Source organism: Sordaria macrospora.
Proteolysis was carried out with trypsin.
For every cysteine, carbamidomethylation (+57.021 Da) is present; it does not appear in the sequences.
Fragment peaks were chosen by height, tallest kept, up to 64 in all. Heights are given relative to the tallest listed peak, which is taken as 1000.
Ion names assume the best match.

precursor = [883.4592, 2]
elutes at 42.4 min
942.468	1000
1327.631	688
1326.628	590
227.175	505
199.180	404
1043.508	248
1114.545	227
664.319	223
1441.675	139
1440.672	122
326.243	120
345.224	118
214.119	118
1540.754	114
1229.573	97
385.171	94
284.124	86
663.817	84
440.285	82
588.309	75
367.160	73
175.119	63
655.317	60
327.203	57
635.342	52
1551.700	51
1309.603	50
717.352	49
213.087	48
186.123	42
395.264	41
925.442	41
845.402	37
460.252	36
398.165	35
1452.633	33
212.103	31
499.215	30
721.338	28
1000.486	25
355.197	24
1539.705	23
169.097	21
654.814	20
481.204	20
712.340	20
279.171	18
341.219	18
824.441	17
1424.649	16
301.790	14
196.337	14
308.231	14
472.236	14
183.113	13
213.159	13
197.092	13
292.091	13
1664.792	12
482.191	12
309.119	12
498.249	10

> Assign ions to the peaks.
175.12  y1
345.22  y3
460.25  y4
588.31  y5
717.35  y6
845.40  y7
942.47  y8
1043.51  y9
1114.55  y10
1229.57  y11
1326.63  y12
663.82  y12²⁺
1440.67  y13
227.18  b2
326.24  b3
440.29  b4
824.44  b8
925.44  y8-NH3
1309.60  y12-NH3
654.81  y12-H2O²⁺
308.23  b3-H2O
635.34  b6-NH3
199.18  a2
186.12  VN-CO internal
212.10  NP internal
213.09  PD internal
213.16  IV internal
214.12  VN internal
284.12  PDA internal
327.20  IVN internal
385.17  PDAT internal
398.17  NPDA internal
1327.63  y12 iso1
1441.68  y13 iso1

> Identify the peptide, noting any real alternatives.
LIVNPDATPQEQDAVR [0.99]

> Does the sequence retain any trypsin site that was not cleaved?
No site was missed.